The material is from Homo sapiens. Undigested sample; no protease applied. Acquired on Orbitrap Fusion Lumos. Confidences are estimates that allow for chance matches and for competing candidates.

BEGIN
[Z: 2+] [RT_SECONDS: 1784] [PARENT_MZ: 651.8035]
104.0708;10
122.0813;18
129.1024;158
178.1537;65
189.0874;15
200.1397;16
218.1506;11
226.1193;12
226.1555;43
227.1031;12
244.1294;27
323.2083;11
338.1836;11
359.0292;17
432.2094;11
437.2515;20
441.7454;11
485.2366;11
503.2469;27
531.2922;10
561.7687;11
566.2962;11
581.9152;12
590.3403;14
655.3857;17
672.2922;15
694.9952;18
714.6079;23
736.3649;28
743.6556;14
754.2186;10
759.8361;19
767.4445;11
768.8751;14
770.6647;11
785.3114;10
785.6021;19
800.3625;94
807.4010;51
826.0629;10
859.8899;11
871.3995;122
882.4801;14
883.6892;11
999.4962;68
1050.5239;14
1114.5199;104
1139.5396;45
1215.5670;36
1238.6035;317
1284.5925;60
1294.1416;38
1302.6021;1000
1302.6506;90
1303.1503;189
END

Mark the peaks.
189.0874 b2+, 338.1836 y2+, 432.2094 b4+, 437.2515 y3+, 485.2366 b5-H2O+, 503.2469 b5+, 566.2962 y4+, 736.3649 y6-CH4SO+, 800.3625 y6+, 807.4010 y7-CH4SO+, 871.3995 y7+, 999.4962 y8+, 1050.5239 y9-CH4SO+, 1114.5199 y9+, 1215.5670 y10+, 1302.6021 p+

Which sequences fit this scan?
  STDKASM[Oxidation]EVRY (99%)